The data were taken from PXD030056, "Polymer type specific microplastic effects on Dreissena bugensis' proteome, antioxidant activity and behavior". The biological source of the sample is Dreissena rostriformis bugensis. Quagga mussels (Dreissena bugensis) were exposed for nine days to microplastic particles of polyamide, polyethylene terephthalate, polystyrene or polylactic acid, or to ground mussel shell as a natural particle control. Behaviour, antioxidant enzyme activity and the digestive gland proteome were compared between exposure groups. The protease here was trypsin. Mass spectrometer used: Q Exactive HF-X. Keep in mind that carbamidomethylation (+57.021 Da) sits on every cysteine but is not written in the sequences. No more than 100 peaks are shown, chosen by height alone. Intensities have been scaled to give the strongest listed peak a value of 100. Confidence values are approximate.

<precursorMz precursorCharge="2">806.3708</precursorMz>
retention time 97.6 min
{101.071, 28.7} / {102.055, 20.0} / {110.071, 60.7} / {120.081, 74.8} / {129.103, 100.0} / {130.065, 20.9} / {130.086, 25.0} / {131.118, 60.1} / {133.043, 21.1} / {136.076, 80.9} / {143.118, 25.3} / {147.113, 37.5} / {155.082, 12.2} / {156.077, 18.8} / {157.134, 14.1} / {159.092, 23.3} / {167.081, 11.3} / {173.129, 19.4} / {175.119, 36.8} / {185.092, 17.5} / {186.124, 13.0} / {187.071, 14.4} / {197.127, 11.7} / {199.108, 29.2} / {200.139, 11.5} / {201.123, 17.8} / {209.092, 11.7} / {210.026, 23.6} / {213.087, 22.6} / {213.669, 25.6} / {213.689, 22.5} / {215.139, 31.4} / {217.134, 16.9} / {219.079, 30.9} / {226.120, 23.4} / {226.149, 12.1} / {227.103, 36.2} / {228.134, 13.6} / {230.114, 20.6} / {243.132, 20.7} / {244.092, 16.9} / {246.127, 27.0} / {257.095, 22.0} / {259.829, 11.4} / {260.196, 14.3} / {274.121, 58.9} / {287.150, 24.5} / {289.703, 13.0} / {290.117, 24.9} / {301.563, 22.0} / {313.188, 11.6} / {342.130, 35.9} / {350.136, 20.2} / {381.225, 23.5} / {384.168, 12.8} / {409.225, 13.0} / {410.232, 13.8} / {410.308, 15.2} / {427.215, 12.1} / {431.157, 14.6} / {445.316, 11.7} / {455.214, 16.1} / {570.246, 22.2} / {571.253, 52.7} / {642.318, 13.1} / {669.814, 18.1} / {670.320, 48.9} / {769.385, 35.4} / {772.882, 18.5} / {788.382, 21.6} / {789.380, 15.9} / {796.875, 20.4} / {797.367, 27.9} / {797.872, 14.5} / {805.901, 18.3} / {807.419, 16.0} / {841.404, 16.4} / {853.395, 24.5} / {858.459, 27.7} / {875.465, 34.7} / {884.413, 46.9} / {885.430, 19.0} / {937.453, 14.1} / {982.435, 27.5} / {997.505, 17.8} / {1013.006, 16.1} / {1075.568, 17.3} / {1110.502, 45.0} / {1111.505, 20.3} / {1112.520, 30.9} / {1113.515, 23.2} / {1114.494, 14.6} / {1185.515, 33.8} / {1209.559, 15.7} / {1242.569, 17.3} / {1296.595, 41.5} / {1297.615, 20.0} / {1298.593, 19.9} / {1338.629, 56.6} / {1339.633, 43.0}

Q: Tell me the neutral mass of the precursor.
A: M = (m/z − 1.00728) × 2 = 1610.727 Da.

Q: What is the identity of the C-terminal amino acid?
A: Lysine (K)

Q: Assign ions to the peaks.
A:
102.055	immonium E
129.103	y1-H2O
130.086	y1-NH3
133.043	immonium C(cam)
136.076	immonium Y
147.113	y1
246.127	a2
274.121	b2
342.130	internal PED
455.214	internal PEDI
571.253	y4
669.814	y11²⁺
670.320	y5
769.385	y6
797.367	precursor-H2O²⁺
797.872	precursor-H2O²⁺ M+1
884.413	y7
997.505	y8
1112.520	y9
1113.515	y9 M+1
1338.629	y11
1339.633	y11 M+1

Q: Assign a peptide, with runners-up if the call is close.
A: LCPEDIDVVCYTK (prob. 0.99)